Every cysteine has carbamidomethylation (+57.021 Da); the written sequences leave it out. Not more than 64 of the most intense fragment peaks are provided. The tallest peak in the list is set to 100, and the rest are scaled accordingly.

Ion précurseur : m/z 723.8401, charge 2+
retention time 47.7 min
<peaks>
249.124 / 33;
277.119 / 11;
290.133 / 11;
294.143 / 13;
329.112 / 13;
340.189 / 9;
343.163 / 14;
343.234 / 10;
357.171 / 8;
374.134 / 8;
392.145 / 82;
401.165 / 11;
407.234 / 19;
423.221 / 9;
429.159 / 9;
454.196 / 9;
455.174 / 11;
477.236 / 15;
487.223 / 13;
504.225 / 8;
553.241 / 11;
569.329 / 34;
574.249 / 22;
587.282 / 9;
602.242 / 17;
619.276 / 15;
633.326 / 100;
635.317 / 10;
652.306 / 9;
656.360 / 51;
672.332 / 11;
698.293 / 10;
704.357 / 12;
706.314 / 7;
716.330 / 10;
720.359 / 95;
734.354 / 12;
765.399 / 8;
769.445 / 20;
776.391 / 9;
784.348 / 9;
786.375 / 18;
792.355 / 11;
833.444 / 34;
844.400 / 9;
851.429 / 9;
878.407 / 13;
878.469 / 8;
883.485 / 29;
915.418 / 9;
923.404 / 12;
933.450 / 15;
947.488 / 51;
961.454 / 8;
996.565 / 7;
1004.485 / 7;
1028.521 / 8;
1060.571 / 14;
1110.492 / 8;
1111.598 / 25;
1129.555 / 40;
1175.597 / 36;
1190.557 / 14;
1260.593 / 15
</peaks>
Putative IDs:
#1 WMTLENSQFYK (confidence 0.90)
Mods: none
Elemental formula: C67H95N15O19S
Precursor error: +0.5 ppm
Matched intensity: 10%
Cleavages seen: 6 of 10
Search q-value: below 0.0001
Labelled peaks: 290.133 is a2, 401.165 is b3-H2O, 672.332 is y5, 786.375 is y6, 915.418 is y7, 1028.521 is y8, 1129.555 is y9, 1260.593 is y10

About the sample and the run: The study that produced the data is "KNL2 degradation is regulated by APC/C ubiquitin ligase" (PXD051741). Organism: Arabidopsis thaliana. Experimental condition: extract: IgG bead affinity purification, in-gel tryptic digest. Proteolysis was carried out with trypsin. Spectra were acquired on maXis.